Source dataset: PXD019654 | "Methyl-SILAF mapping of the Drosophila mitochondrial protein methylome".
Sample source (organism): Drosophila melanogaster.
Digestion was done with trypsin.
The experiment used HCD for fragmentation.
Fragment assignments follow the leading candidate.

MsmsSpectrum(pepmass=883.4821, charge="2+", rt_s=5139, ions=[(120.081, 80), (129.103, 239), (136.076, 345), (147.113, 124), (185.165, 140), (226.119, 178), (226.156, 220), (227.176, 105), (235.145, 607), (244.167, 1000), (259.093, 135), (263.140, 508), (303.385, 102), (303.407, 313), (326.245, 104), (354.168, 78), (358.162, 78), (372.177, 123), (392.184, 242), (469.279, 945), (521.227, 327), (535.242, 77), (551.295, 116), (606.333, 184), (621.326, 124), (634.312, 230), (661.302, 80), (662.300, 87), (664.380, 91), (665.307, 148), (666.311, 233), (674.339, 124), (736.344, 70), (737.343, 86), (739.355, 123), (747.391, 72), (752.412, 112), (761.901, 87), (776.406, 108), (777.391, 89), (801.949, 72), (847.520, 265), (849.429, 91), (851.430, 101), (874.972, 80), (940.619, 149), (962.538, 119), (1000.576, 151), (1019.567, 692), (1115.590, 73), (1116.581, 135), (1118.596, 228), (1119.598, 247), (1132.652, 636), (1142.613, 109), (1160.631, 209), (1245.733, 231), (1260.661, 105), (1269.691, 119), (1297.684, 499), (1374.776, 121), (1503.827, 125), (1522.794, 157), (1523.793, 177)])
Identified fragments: 129.103 y1-H2O; 136.076 imm(Y); 147.113 y1; 226.119 int(PQ); 226.156 y2-H2O; 227.176 int(LL); 235.145 a2; 244.167 y2; 259.093 int(EE); 263.140 b2; 354.168 int(EEL-H2O); 358.162 int(VEE); 372.177 int(EEL); 392.184 b3; 469.279 y4; 521.227 b4; 606.333 y5; 634.312 b5; 747.391 b6; 752.412 y13²⁺; 761.901 b13²⁺; 801.949 y14²⁺; 847.520 y7; 874.972 prec-NH3²⁺; 962.538 y8; 1019.567 y9; 1132.652 y10; 1142.613 b10-H2O; 1160.631 b10; 1245.733 y11; 1269.691 a11; 1297.684 b11; 1374.776 y12; 1503.827 y13; 1522.794 b13; 1523.793 b13 13C
Possible identities:
#1 YVEELLGDKLHPQPK: 99%
Mods: none | Monoisotopic mass: 1764.9410 Da | Source protein: Leucine-rich PPR motif-containing protein, mitochondrial (bsf, Q9VJ86) | Residues: 1124-1138 | Order not shown by the fragments: K9-L10, P12-Q13